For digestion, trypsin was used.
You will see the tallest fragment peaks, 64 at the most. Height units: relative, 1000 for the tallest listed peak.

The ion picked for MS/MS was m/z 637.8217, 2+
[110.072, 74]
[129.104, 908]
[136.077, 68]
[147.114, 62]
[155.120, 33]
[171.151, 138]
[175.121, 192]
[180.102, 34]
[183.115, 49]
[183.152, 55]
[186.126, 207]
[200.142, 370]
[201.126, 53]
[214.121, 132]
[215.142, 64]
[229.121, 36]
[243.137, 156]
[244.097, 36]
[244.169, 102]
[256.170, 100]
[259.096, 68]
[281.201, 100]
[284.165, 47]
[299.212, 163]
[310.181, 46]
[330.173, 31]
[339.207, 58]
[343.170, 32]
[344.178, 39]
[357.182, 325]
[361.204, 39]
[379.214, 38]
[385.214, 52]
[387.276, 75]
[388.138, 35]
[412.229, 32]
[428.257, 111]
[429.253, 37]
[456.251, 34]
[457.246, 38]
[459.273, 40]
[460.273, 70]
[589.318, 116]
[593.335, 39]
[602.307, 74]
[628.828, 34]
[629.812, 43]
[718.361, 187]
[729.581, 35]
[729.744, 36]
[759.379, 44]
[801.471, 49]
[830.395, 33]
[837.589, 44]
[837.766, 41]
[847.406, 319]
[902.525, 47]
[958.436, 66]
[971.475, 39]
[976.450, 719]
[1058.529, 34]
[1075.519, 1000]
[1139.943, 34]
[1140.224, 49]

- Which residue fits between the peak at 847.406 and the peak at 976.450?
  Spacing 129.044 -> glutamate (E), residue mass 129.043.

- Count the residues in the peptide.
  The peptide is 10 residues long.

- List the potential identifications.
  AKVEEEEVWR, near certain, 99%

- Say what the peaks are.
  1075.519 -> y8+, 976.450 -> y7+, 200.142 -> b2+, 847.406 -> y6+, 175.121 -> y1+, 718.361 -> y5+, 299.212 -> b3+, 589.318 -> y4+, 428.257 -> b4+, 281.201 -> b3-H2O+, 602.307 -> y9++, 460.273 -> y3+, 259.096 -> int(EE), 958.436 -> y7-H2O+, 201.126 -> int(VE-CO), 183.115 -> b2-NH3+, 361.204 -> y2+, 344.178 -> y2-NH3+, 229.121 -> int(VE), 388.138 -> int(EEE), 628.828 -> p-H2O++

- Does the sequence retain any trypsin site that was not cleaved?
  n = 1; after K2.

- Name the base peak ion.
  The peak at m/z 1075.519 comes from y8+, that is, the last 8 residues (VEEEEVWR), charge 1+.

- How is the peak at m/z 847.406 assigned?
  m/z 847.406 is due to y6+, that is, the last 6 residues (EEEVWR), charge 1+.